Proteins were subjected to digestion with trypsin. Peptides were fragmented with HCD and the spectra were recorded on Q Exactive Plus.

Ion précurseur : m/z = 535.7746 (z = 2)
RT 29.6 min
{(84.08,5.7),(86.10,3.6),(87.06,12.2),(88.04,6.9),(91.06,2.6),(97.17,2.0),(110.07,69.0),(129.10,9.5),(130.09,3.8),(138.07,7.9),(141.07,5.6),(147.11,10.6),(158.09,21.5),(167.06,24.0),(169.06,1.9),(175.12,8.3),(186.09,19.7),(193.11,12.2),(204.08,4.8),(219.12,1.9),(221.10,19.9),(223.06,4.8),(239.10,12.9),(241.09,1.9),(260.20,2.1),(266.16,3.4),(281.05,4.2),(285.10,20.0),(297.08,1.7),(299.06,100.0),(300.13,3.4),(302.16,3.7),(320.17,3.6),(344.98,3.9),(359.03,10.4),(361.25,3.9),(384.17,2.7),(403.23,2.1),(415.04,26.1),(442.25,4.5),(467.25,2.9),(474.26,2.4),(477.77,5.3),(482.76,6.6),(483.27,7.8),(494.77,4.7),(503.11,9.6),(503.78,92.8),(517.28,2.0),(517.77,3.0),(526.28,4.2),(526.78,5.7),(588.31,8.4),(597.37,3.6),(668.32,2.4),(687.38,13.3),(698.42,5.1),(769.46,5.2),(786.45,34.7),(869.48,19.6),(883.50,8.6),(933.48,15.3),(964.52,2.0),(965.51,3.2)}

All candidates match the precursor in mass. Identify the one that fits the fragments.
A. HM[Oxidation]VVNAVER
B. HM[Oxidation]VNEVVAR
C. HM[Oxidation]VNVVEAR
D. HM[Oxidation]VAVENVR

Answer: A
A count of matched b and y ions gives 10 for A, 7 for B, 8 for C and 8 for D.

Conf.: 0.99
Peak assignments: 503.78 p-64^2+ | 110.07 imm. H | 786.45 y(7) | 158.09 y(1)-17 | 285.10 b(2) | 221.10 b(2)-64 | 869.48 y(8)-64 | 933.48 y(8) | 687.38 y(6) | 87.06 imm. N | 588.31 y(5) | 175.12 y(1) | 320.17 b(3)-64 | 467.25 y(8)^2+ | 384.17 b(3) | 668.32 b(6) | 403.23 y(3)